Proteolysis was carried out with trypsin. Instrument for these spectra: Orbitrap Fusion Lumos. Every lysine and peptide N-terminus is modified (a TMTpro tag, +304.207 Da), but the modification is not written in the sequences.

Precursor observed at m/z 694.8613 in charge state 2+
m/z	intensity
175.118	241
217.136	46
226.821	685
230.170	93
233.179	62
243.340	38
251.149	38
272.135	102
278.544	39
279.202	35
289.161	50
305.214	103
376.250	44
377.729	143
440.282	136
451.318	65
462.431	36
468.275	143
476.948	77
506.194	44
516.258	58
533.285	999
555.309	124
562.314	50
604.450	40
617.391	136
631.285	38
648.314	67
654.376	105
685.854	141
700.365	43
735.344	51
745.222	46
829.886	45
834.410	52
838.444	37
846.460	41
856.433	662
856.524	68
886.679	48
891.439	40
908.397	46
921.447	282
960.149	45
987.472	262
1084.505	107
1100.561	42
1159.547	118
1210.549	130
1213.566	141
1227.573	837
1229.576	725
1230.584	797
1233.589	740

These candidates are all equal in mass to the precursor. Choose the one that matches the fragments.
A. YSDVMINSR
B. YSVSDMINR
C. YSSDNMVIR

Option B.

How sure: confident, 99%
Fragment matches:
m/z 175.118: y1
m/z 289.161: y2
m/z 533.285: y4
m/z 648.314: y5
m/z 735.344: y6
m/z 834.410: y7
m/z 921.447: y8
m/z 468.275: b1
m/z 555.309: b2
m/z 654.376: b3
m/z 856.433: b5
m/z 987.472: b6
m/z 1100.561: b7
m/z 272.135: y2-17
m/z 516.258: y4-17
m/z 631.285: y5-17
m/z 440.282: a1
m/z 685.854: precursor-18^2
m/z 305.214: intact tag